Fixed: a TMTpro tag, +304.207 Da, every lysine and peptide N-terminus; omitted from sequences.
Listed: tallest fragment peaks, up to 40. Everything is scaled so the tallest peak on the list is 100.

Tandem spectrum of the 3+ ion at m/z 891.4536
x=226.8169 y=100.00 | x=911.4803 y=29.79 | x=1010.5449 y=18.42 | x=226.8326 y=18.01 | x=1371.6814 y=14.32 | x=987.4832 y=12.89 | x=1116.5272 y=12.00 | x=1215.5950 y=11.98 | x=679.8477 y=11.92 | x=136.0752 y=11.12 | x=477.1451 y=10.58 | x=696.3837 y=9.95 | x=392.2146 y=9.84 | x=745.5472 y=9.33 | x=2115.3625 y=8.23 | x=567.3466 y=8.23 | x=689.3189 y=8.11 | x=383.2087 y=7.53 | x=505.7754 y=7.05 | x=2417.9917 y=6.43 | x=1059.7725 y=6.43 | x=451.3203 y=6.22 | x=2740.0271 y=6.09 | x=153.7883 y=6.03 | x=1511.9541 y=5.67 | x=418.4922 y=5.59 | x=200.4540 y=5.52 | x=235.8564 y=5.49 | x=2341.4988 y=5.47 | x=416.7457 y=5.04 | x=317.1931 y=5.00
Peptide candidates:
* YVESQVYQGVVENLAS(fo)EQAAR: 85%
* something else: 15%
Modified residues: formylation on S16 | Formula: C110[13C]7H183N29[15N]2O40 | Calculated monoisotopic mass: 2671.3414 Da | Intensity explained: 37% | Measured neutral mass: 2671.339 Da
What each peak is:
136.08: immonium Y
317.19: y3
567.35: b2
689.32: y6
696.38: b3
911.48: b5
987.48: y9
1010.54: b6
1116.53: y10
1215.60: y11
1371.68: y13

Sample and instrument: Proteolysis was carried out with trypsin. The data come from Orbitrap Fusion Lumos.